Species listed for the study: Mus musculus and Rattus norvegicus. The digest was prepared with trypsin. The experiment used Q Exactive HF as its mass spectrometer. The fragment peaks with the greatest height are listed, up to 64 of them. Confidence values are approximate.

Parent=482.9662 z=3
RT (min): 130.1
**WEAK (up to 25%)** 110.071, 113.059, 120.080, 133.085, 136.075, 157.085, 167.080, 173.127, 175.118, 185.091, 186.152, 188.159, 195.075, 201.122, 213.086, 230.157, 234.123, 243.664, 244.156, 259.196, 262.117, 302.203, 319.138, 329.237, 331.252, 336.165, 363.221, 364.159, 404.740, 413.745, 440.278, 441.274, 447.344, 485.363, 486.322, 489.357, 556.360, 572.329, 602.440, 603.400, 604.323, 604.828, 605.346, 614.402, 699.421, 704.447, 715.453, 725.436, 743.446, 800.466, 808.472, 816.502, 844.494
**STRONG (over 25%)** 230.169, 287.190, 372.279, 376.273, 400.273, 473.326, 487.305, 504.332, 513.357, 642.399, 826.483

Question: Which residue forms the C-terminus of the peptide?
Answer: Lysine [K].

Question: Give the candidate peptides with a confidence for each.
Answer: [+229.1629]-GLLETTVQK[+229.1629] (0.99)

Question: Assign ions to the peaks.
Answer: 504.332 (y2), 376.273 (y1), 400.273 (b2), 230.169 (intact tag), 513.357 (b3), 642.399 (b4), 287.190 (b1), 372.279 (a2), 487.305 (y2-NH3), 826.483 (b6-H2O), 725.436 (b5-H2O), 603.400 (y3), 743.446 (b5), 844.494 (b6), 485.363 (a3), 173.127 (internal-TV-CO), 259.196 (a1), 614.402 (a4), 486.322 (y2-H2O), 704.447 (y4), 244.156 (y2-NH3^2), 201.122 (internal-TV), 816.502 (a6), 302.203 (y3^2), 715.453 (a5)